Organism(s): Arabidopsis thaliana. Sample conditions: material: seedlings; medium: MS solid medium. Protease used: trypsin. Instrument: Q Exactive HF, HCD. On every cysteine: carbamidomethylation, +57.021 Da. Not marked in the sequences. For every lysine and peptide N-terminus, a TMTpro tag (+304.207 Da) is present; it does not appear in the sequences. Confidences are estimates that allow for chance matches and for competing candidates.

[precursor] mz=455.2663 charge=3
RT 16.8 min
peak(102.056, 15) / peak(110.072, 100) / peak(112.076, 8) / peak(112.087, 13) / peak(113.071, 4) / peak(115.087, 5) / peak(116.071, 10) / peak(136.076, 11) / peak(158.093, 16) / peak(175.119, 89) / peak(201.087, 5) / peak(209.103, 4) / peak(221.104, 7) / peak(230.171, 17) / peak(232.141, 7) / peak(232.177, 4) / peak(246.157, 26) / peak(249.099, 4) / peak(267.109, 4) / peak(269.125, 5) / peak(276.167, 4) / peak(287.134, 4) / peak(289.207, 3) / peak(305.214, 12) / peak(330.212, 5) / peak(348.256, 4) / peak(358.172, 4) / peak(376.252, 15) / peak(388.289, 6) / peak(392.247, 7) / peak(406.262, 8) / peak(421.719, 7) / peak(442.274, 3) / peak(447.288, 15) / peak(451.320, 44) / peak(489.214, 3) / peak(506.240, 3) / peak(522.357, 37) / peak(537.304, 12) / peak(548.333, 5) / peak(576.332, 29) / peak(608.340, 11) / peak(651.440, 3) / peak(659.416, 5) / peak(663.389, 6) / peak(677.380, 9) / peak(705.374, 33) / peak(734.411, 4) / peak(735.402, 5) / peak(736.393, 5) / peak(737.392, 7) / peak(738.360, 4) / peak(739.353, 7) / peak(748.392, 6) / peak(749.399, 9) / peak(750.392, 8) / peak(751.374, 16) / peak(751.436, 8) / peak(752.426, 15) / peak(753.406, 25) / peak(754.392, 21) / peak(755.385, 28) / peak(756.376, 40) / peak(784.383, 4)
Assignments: 451.320 (y1), 522.357 (y2), 659.416 (y3), 330.212 (y3++), 376.252 (b1), 447.288 (b2), 576.332 (b3), 705.374 (b4), 421.719 (b5++), 348.256 (a1), 548.333 (a3), 677.380 (a4), 102.056 (immonium E), 110.072 (immonium H), 305.214 (tag ion)
First choice: AAEEHAK
Estimated probability: 99%
Modified residues: only the fixed ones; Elemental formula: C47[13C]14H100N12[15N]4O18; Calculated mass: 1362.7753 Da; Precursor error: +1.3 ppm; Explained intensity: 39%; Precursor neutral mass: 1362.777 Da; Order taken from the database: none